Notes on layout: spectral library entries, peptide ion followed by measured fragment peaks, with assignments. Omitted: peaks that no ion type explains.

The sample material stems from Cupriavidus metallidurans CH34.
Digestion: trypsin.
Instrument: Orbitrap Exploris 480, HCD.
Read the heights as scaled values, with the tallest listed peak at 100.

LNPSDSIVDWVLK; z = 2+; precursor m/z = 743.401
BEGIN PEAKS
200.140 60.5% a2;
211.107 40.6% b2-NH3;
228.134 98.5% b2;
260.197 62.4% y2;
300.118 35.4% internal-PSD;
545.344 48.3% y4;
629.842 39.2% y11++;
660.378 25.4% y5;
759.442 67.2% y6;
1074.578 46.7% y9;
1161.613 100.0% y10;
1258.675 60.6% y11
END PEAKS
Posterior probability: 0.99

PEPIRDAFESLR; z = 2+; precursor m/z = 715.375
BEGIN PEAKS
175.119 54.1% y1;
199.107 30.5% a2;
227.101 25.6% b2;
288.200 12.7% y2;
375.234 22.4% y3;
593.813 23.6% y10-NH3++;
602.327 100.0% y10++;
706.857 10.9% p-NH3++;
707.364 17.0% p-NH3++ M+1;
722.381 16.6% y6;
837.413 11.0% y7;
976.481 13.5% y8-NH3;
1055.510 15.9% b9;
1186.618 24.7% y10-NH3;
1227.639 13.0% a11;
1255.646 9.1% b11
END PEAKS
Posterior probability: 0.99

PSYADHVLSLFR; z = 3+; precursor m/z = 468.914
BEGIN PEAKS
157.097 22.8% a2;
158.093 7.1% y1-NH3;
175.119 38.6% y1;
185.092 13.3% b2;
223.107 35.0% internal-SY-CO;
251.103 17.9% internal-SY;
253.093 11.2% internal-DH;
305.160 15.5% y2-NH3;
324.129 12.5% internal-ADH;
336.143 28.8% b6++;
436.263 14.6% y7++;
522.303 45.4% y4;
534.218 28.6% b5;
610.824 9.2% y10++;
635.387 100.0% y5;
643.286 8.0% a6;
654.343 8.2% y11++;
654.840 12.8% y11++ M+1;
671.276 19.7% b6;
734.457 43.3% y6;
871.519 15.6% y7;
1057.579 9.4% y9
END PEAKS
Posterior probability: 0.99